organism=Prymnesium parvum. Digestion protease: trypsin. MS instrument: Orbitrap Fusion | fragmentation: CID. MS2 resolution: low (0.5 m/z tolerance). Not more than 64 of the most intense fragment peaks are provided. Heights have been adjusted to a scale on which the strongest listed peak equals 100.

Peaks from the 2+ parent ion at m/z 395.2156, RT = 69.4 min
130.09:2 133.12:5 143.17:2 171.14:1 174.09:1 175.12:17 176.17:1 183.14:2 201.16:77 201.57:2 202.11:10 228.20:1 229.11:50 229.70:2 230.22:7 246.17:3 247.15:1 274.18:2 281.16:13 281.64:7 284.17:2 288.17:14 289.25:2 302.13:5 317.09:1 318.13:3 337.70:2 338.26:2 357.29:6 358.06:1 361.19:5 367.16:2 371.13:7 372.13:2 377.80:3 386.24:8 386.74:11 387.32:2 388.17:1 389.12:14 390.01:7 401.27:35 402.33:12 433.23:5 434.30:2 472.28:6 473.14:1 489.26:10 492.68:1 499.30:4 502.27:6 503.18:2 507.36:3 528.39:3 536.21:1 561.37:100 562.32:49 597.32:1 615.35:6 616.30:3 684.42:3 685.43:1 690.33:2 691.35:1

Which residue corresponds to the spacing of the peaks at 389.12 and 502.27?
Between the peaks lies a gap of 113.15, matching leucine or isoleucine (L/I), for which the residue mass is 113.08.

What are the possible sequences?
[+42.0106]-MSGALLR
Estimated probability: 0.98

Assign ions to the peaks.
{"401.27": "y3", "175.12": "y1", "288.17": "y2", "389.12": "b4", "402.33": "y3 M+1", "386.24": "precursor-H2O(2+)", "371.13": "b4-H2O", "472.28": "y4", "502.27": "b5", "615.35": "b6", "318.13": "b3", "503.18": "b5 M+1", "473.14": "y4 M+1"}

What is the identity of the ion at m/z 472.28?
That peak, m/z 472.28, is y4: the last 4 residues (ALLR), charge 1+.

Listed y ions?
y1, y2, y3 and y4.

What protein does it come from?
persulfide dioxygenase (AB1Y20_010836, A0AB34ITX4), residues 1 to 7.

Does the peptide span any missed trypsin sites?
Zero.